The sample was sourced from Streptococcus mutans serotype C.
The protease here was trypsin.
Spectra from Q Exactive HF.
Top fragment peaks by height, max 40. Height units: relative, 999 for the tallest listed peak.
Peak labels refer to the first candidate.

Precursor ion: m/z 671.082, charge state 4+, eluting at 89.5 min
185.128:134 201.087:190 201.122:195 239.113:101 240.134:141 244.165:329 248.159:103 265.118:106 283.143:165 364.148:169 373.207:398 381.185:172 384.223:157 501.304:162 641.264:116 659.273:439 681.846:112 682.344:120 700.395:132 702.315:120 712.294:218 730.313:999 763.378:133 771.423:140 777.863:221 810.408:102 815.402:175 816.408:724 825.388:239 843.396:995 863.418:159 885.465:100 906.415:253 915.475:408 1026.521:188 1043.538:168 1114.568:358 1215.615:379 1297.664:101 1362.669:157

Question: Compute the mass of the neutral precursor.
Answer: Result 2680.299 Da; calc: (m/z − 1.00728) × 4.

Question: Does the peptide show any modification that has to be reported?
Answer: Modifications to report: none.

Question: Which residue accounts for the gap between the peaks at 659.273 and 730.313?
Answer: The peaks are 71.040 apart, matching alanine (A) with residue mass 71.037.

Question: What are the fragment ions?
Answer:
int(AL): 185.128
int(AE): 201.087
b2: 239.113
int(AEY): 364.148
y3: 373.207
b4: 381.185
y4: 501.304
b6-H2O: 641.264
b6: 659.273
y12^2+: 681.846
y12^2+ isotope: 682.344
a7: 702.315
b7: 730.313
y13^2+: 763.378
a8: 815.402
y7: 816.408
b8-H2O: 825.388
b8: 843.396
y15^2+: 863.418
y8: 915.475
y9: 1043.538
y10: 1114.568
y11: 1215.615

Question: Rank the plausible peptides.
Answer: HTAAYDALIAEYFTAQVGEEKPEK - secure, 99%